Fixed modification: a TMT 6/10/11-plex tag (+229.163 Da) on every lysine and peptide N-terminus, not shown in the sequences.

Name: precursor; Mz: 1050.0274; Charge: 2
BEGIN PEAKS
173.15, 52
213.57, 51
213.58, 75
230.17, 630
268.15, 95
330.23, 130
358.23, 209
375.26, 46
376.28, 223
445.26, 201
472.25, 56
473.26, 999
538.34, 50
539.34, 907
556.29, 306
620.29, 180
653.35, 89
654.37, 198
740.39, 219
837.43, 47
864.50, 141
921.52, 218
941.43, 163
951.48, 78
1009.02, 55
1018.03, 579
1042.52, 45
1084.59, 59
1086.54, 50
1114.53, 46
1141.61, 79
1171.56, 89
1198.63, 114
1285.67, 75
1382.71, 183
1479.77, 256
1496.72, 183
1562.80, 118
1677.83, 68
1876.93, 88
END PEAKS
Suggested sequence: QDM(ox)PPSGGYGPIDYK
Conf.: 0.99
Modifications: oxidation on M3
Chemical formula: C88[13C]8H145N19[15N]2O29S
Calculated monoisotopic mass: 2098.0447 Da
Matched intensity: 89%
Bond coverage: 13 of 14
From protein: NADH dehydrogenase [ubiquinone] 1 alpha subcomplex subunit 13 (YJEFN3, A0A9L0SXE6)
Position in protein: 8-22
Protein's organism: Equus caballus
Marked peaks:
- 473.26: b(2)
- 539.34: y(2)
- 230.17: intact tag
- 1018.03: prec-64^2
- 556.29: b(3)-64
- 1479.77: y(12)
- 376.28: y(1)
- 740.39: y(12)^2
- 921.52: y(6)
- 358.23: b(1)
- 445.26: a(2)
- 654.37: y(3)
- 1382.71: y(11)
- 1496.72: b(13)-64
- 620.29: b(3)
- 864.50: y(5)
- 330.23: a(1)
- 1562.80: y(13)-64
- 1198.63: y(9)
- 653.35: b(4)-64
- 1171.56: b(10)-64
- 1141.61: y(8)
- 951.48: b(8)-64
- 1285.67: y(10)
- 1677.83: y(14)-64
- 1084.59: y(7)
- 837.43: b(6)-64
- 1114.53: b(9)-64

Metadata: The biological source of the sample is Equus caballus. The proteins were cleaved with trypsin. The instrument was Q Exactive HF.